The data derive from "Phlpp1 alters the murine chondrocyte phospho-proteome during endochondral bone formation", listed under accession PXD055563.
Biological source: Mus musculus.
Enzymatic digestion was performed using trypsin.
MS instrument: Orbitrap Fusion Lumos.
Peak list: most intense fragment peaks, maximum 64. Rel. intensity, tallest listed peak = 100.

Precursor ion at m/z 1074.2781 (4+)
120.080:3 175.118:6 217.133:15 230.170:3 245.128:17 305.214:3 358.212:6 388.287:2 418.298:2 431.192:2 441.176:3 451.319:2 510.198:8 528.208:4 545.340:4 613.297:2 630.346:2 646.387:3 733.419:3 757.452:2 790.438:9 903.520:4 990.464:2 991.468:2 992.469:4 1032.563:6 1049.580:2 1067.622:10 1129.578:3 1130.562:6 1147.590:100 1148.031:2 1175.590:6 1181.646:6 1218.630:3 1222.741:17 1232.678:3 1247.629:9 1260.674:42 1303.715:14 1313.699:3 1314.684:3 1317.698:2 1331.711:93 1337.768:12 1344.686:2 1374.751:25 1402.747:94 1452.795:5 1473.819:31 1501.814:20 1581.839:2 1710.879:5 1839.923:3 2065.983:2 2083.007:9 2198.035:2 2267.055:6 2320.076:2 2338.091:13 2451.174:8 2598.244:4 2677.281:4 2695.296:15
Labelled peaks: 120.080 [imm(F)]; 175.118 [y1]; 217.133 [internal-PF-28]; 245.128 [internal-PF]; 305.214 [tag ion]; 358.212 [y7-18^2]; 418.298 [b1]; 545.340 [y5]; 646.387 [y6]; 733.419 [y7]; 757.452 [b4-17]; 790.438 [y8]; 903.520 [b5]; 1032.563 [b6]; 1129.578 [b7-18]; 1130.562 [b7-17]; 1147.590 [b7]; 1222.741 [y9]; 1232.678 [a8]; 1260.674 [b8]; 1303.715 [a9]; 1313.699 [b9-18]; 1314.684 [b9-17]; 1331.711 [b9]; 1337.768 [y10]; 1374.751 [a10]; 1402.747 [b10]; 1452.795 [y11]; 1473.819 [a11]; 1501.814 [b11]; 1581.839 [y12]; 1710.879 [y13]; 1839.923 [y14]; 2065.983 [y16-17]; 2083.007 [y16]; 2198.035 [y17]; 2267.055 [y18-98]; 2338.091 [y19-98]; 2451.174 [y20-98]; 2598.244 [y21-98]
Matches:
  (+304.21)-IRAEEEDLAAVPFLAS(+79.97)DNEEEEDDK(+304.21)GSTGSLIR (confident, 99%)
Theoretical neutral mass: 4293.0823 Da | Precursor error: +0.2 ppm | Explained intensity: 86% | Bonds covered: 21 of 32 | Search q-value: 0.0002